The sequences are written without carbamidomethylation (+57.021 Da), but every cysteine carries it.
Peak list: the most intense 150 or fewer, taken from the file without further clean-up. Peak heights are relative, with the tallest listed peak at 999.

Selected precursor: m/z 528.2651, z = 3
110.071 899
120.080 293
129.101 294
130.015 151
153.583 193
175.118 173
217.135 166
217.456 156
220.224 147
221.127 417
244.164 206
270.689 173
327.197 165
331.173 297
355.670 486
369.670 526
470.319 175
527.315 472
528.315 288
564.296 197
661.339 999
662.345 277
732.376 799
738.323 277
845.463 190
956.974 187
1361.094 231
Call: TFHSQHIAPNQFR
Confidence: 0.90
Chemical formula: C71H103N23O19; Mass error: -4.2 ppm; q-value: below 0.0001; Order not shown by the fragments: T1-H6, N10-F12
Annotation: 110.07 -> imm(H); 120.08 -> imm(F); 175.12 -> y1+; 221.13 -> a2+; 331.17 -> y5++; 369.67 -> b6++; 564.30 -> y4+; 661.34 -> y5+; 662.35 -> y5+ 13C; 732.38 -> y6+; 738.32 -> b6+; 845.46 -> y7+

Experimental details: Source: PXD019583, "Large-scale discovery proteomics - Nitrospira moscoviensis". The sample under study is from Nitrospira moscoviensis. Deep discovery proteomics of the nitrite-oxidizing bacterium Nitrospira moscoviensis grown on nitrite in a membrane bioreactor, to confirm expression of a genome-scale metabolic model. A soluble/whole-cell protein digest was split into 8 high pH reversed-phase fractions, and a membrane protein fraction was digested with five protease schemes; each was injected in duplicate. Sample details: run type: fraction series; strain: M-1; genome: NZ_CP011801.1; material: cells; medium: NOB mineral salts medium with nitrite; setting: membrane bioreactor, steady state; extract: soluble protein fraction, high pH reversed-phase fractionated; fraction: high pH fraction 6. Cleavage enzyme: trypsin. Instrument for these spectra: Q Exactive.